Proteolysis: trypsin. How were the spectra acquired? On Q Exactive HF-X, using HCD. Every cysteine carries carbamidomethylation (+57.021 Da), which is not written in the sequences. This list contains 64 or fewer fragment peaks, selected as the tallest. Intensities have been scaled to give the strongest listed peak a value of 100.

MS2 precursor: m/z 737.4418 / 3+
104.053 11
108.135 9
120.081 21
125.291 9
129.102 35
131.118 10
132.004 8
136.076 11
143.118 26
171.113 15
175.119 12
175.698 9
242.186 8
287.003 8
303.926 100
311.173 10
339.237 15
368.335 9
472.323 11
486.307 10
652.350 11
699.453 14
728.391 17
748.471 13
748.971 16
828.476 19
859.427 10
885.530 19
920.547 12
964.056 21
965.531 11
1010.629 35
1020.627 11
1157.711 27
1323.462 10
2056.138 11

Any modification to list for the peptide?
The answer is no.

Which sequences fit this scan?
GLISALCPLKFPTLQVLALR
Conf.: very strong, 99%

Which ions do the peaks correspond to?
{"y9": 1010.629, "y10": 1157.711, "a2": 143.118, "y17^2+": 964.056, "imm(F)": 120.081, "y14^2+": 828.476, "y13^2+ iso1": 748.971, "internal PLK": 339.237, "b2": 171.113, "y6": 699.453, "y13^2+": 748.471, "y16^2+": 920.547, "y1": 175.119, "y4": 472.323, "internal PLKF": 486.307}

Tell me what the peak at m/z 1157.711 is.
The ion y10 accounts for m/z 1157.711: the last 10 residues (FPTLQVLALR), charge 1+.

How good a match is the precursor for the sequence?
Calculation gives m/z 737.4413, hence an error of +0.7 ppm.